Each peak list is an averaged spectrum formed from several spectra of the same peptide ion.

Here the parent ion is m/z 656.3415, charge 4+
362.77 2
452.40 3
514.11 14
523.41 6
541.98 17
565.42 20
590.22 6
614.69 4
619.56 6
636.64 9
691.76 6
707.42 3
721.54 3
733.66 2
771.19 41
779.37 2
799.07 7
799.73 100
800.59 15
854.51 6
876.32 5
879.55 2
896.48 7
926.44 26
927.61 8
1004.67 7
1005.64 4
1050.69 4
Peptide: (+304.21)-AFSNMAVGYNNVDVEAANK(+304.21) (prob. 0.90)
Modified residues: an iTRAQ 8-plex tag on the N-terminus and an iTRAQ 8-plex tag on K19
Calculated monoisotopic mass: 2621.3369 Da
Explained intensity: 69%
Protein's organism: Arabidopsis thaliana
Order not fixed by the main ion series: A1-F2, S3-A6, Y9-A16, N18-K19
Ions assigned: y_12++ = 799.73, y_11++ = 771.19, b_6 = 926.44, y_2 = 565.42, b_8++ = 541.98, y_3 = 636.64, b_6 isotope = 927.61, b_2 = 523.41, y_3-NH3 = 619.56

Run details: The origin of the sample is Arabidopsis thaliana. Fragmented using CID. Expect fragment mass errors of up to 0.5 m/z.